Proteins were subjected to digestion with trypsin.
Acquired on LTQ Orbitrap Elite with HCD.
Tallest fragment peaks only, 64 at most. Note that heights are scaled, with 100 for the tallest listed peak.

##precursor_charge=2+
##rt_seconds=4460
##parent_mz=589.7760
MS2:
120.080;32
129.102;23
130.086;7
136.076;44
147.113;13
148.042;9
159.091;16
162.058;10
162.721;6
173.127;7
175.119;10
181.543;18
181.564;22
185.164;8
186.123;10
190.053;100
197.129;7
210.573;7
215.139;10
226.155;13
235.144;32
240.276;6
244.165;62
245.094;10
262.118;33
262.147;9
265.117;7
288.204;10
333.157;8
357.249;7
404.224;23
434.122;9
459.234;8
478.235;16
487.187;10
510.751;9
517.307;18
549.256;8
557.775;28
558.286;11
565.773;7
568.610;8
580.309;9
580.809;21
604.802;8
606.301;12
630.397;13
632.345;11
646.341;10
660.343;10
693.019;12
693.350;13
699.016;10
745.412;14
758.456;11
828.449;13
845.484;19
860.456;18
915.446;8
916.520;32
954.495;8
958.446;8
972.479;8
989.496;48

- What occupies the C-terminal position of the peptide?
  The residue is lysine (K).

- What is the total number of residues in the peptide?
  Length: 9 residues.

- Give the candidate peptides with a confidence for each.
  (+42.01)-M(+15.99)EDIM(+15.99)QLPK
ID confidence: 99%

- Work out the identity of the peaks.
  y1: 147.113
y2: 244.165
y3: 357.249
y5: 632.345
y7: 860.456
y8: 989.496
b1: 190.053
b3: 434.122
y1-18: 129.102
y1-17: 130.086
y2-18: 226.155
y8-17: 972.479
a1: 162.058
p-64(2+): 557.775

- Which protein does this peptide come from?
  Replication protein A 14 kDa subunit (Rpa3, Q9CQ71), residues 1 to 9.